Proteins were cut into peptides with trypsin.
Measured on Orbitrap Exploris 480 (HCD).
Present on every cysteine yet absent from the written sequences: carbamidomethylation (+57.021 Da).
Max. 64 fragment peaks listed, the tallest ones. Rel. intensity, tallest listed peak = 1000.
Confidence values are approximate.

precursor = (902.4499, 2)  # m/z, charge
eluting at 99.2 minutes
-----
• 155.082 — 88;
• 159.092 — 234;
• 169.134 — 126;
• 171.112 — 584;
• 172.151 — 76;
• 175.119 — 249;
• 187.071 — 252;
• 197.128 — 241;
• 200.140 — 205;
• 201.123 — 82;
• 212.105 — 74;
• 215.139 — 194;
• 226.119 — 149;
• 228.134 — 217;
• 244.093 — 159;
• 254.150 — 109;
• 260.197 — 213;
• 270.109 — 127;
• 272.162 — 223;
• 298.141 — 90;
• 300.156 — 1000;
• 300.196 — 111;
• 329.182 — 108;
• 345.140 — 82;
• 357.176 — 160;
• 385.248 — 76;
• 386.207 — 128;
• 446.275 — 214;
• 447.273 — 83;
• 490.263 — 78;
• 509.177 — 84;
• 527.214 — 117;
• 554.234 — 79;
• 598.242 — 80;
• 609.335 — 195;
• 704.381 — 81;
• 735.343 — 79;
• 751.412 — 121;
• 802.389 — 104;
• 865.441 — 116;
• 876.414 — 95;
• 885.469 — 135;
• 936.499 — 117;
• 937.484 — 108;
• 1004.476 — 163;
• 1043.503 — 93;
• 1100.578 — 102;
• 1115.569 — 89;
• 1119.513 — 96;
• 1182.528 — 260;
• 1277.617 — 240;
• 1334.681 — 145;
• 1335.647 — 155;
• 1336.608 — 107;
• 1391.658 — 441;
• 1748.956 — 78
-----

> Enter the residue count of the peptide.
The peptide has 17 residues.

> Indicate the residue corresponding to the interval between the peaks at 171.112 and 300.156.
Taking the difference yields 129.044, in agreement with glutamate (E), residue mass 129.043.

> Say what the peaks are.
260.197 → y2+
446.275 → y3+
609.335 → y4+
751.412 → y6+
936.499 → y8+
1277.617 → y11+
1391.658 → y13+
171.112 → b2+
300.156 → b3+
272.162 → a3+
155.082 → int GP
187.071 → int GE
228.134 → int IGG
270.109 → int GPD
357.176 → int GEIG
598.242 → int PDEANA
159.092 → W immonium

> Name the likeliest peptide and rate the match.
IGEIGGPDEANAAYWIK
Certainty: firm
Next best: -

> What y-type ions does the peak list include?
y2, y3, y4, y6, y8, y11 and y13.

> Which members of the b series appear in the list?
b2 and b3.